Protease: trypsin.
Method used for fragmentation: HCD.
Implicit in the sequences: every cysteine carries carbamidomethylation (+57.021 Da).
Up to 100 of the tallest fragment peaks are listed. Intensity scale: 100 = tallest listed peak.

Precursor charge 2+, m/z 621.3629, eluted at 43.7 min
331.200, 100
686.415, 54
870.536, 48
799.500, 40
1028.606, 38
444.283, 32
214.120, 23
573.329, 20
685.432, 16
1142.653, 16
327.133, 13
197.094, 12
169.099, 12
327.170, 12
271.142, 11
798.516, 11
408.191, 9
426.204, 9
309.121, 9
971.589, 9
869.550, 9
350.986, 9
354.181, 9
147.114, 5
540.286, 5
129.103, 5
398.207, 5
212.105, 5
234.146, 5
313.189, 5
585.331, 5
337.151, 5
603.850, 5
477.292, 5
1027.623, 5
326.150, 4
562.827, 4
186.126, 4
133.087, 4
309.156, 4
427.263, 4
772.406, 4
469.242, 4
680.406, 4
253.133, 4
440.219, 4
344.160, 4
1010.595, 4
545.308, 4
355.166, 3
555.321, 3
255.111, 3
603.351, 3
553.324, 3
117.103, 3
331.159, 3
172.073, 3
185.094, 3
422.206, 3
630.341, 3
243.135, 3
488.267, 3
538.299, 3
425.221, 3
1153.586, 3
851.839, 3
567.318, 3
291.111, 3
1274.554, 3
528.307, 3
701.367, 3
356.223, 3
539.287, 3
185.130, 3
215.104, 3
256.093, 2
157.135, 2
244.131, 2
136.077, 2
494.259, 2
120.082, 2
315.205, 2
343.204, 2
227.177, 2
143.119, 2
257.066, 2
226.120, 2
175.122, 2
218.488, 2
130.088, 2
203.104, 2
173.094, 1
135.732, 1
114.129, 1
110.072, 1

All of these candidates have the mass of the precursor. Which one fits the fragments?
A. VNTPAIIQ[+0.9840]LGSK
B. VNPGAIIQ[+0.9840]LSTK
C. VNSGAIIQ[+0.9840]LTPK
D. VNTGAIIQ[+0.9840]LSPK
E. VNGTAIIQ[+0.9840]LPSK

Final answer: E, VNGTAIIQ[+0.9840]LPSK. Matched ions (b and y): 5 for A, 4 for B, 4 for C, 10 for D and 13 for E.

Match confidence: very strong
Interpreted peaks:
y1-H2O: 129.103
y1-NH3: 130.088
y1: 147.114
internal AI-CO: 157.135
internal NG: 172.073
internal TA: 173.094
internal PS: 185.094
internal AI: 185.130
a2: 186.126
b2-NH3: 197.094
b2: 214.120
internal II: 227.177
y2: 234.146
internal IQ[+0.9840]: 243.135
b3-H2O: 253.133
b3: 271.142
y3-H2O: 313.189
y3: 331.200
internal NGTA: 344.160
b4-H2O: 354.181
b4-NH3: 355.166
internal IIQ[+0.9840]: 356.223
b5-H2O: 425.221
b5-NH3: 426.204
y4-NH3: 427.263
y4: 444.283
y9-H2O^2: 477.292
b6-H2O: 538.299
b6-NH3: 539.287
y5-H2O: 555.321
y11-H2O^2: 562.827
y5: 573.329
y6: 686.415
y7: 799.500
y8: 870.536
y9: 971.589
y10-H2O: 1010.595
y10: 1028.606
y11: 1142.653